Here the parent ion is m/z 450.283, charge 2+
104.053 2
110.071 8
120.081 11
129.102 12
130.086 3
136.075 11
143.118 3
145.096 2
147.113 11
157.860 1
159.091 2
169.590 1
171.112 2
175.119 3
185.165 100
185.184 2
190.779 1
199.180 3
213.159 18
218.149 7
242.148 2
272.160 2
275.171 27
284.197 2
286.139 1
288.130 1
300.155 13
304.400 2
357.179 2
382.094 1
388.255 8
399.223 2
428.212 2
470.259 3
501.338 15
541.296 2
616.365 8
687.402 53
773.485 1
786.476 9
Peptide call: LVADLLGAK, 99%
Monoisotopic mass: 898.5488 Da
Cleavages seen: 8 of 8
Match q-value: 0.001
Protein: TRAF3-interacting protein 1 C-terminal domain-containing protein (PCOR1329_LOCUS64007, A0ABN9W4Q0)
Residues whose order the peaks leave open: none
Peak identities: 129.10 (y1-H2O) | 130.09 (y1-NH3) | 143.12 (internal VA-CO) | 147.11 (y1) | 171.11 (internal VA) | 185.17 (a2) | 213.16 (b2) | 218.15 (y2) | 242.15 (internal LGA) | 275.17 (y3) | 284.20 (b3) | 286.14 (internal VAD) | 300.16 (internal ADL) | 388.26 (y4) | 399.22 (b4) | 501.34 (y5) | 616.37 (y6) | 687.40 (y7) | 786.48 (y8)

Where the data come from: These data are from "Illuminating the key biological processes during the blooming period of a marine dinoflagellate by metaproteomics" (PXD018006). Species of origin: Prorocentrum donghaiense. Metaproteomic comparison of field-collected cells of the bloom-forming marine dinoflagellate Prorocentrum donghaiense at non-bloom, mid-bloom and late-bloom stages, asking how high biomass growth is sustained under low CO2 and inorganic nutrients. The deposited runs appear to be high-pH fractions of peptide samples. The digestion used trypsin. Acquisition: HCD on Q Exactive HF.